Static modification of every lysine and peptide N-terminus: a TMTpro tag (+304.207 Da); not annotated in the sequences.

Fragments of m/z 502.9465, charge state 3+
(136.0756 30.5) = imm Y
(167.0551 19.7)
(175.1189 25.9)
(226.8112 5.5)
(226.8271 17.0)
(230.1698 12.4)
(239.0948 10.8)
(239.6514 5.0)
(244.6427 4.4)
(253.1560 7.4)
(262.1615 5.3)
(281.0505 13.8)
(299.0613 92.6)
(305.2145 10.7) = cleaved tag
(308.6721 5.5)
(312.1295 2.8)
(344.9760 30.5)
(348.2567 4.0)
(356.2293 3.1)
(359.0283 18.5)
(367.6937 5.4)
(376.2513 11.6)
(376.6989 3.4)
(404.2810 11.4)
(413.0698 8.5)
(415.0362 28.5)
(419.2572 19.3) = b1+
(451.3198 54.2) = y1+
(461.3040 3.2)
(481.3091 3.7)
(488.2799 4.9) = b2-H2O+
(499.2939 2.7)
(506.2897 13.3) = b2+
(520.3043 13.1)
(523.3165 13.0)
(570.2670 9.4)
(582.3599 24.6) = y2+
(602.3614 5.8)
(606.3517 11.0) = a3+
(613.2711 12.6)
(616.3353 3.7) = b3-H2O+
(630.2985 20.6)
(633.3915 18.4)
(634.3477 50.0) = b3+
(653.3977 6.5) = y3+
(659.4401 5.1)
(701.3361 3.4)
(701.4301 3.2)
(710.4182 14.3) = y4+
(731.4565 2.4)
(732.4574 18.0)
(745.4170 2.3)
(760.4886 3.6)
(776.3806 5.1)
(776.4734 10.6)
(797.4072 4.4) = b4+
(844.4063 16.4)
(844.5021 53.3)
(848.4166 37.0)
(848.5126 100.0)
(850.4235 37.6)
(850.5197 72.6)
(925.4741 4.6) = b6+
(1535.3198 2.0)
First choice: NSQYGAMK, probability 99%
Precursor mass error: +1.3 ppm; Bonds covered: 7 of 7; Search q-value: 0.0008

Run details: Digest: trypsin. Mass spectrometer used: Orbitrap Fusion Lumos.